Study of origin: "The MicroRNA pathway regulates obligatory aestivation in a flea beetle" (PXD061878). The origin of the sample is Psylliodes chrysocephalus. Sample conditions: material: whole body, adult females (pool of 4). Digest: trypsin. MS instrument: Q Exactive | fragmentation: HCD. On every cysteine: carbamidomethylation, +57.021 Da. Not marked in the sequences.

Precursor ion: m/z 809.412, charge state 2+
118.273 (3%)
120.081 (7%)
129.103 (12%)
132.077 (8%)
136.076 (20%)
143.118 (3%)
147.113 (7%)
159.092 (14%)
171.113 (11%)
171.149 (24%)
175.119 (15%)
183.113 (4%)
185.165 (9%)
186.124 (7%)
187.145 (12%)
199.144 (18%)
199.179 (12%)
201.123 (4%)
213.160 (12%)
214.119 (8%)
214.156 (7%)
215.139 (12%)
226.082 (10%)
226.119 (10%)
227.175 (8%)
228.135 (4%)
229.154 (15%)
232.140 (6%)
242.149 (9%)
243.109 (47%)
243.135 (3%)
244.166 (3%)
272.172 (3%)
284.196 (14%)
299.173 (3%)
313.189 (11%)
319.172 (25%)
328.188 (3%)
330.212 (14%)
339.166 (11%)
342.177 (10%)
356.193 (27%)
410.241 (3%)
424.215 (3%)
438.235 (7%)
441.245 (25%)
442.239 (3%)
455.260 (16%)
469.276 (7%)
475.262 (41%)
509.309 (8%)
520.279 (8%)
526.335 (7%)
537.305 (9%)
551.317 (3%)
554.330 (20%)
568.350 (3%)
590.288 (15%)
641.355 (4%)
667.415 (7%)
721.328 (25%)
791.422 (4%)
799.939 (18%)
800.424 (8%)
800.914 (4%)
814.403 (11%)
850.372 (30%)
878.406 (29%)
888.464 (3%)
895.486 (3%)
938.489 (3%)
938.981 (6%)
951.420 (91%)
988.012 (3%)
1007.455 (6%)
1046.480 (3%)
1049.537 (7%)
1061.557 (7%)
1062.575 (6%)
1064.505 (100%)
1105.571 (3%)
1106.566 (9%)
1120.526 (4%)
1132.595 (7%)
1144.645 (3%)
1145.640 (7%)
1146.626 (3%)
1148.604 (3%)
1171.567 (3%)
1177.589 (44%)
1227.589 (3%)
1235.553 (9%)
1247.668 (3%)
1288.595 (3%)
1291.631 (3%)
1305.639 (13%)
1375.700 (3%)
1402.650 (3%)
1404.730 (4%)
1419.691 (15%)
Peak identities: 175.119 y1 | 232.140 y2 | 319.172 y3 | 475.262 y5 | 590.288 y6 | 721.328 y7 | 850.372 y8 | 951.420 y9 | 1064.505 y10 | 1177.589 y11 | 1305.639 y12 | 1419.691 y13 | 199.144 b2 | 313.189 b3 | 441.245 b4 | 554.330 b5 | 667.415 b6 | 424.215 b4-NH3 | 537.305 b5-NH3 | 171.149 a2 | 526.335 a5 | 186.124 internal VN-CO | 187.145 internal LT-CO | 199.179 internal LL-CO | 214.119 internal VN | 214.156 internal QL-CO | 215.139 internal LT | 227.175 internal LL | 242.149 internal QL | 243.109 internal NQ | 342.177 internal VNQ | 356.193 internal NQL | 455.260 internal VNQL | 469.276 internal NQLL
Sequence: VVNQLLTEMDGVSGR
Est. probability: 0.90
Share of listed intensity explained: 63%; Backbone bonds with an ion: 12 of 14; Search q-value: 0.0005; Protein: AAA+ ATPase domain-containing protein (PSYICH_LOCUS7031, A0A9P0CTB0); Order not shown by the fragments: G11-V12